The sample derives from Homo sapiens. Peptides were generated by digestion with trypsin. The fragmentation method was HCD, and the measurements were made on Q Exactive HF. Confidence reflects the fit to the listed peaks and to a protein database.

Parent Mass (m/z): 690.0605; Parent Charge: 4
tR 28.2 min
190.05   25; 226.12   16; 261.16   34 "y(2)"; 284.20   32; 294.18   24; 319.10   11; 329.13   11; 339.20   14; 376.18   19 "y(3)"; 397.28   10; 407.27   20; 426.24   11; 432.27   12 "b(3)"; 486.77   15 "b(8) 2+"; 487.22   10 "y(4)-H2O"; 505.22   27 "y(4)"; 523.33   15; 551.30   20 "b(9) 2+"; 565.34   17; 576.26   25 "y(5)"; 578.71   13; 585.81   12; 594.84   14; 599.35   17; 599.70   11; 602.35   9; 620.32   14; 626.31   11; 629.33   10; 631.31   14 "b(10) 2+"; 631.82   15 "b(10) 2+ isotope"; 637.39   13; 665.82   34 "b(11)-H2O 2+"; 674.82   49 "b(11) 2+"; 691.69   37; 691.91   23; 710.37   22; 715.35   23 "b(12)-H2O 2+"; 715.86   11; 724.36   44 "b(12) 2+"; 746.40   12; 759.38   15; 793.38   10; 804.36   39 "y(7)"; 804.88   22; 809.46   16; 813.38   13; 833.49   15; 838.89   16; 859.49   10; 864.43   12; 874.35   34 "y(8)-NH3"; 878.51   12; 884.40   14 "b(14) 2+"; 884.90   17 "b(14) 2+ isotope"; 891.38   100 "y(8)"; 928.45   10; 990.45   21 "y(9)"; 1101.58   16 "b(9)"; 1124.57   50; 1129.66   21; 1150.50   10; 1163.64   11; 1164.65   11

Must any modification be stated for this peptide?
Yes, the peptide bears carbamidomethylation on C10, carbamidomethylation on C13 and carbamidomethylation on C14.

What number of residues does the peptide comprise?
It has 23 residues.

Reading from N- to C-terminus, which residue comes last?
K, that is, lysine.

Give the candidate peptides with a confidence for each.
FKRPIGSWEC[Carbamidomethyl]SVC[Carbamidomethyl]C[Carbamidomethyl]VSNNAEDNK
How sure: firm

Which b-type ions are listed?
b3, b8, b9, b10, b11, b12 and b14.

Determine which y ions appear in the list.
y2, y3, y4, y5, y7, y8 and y9.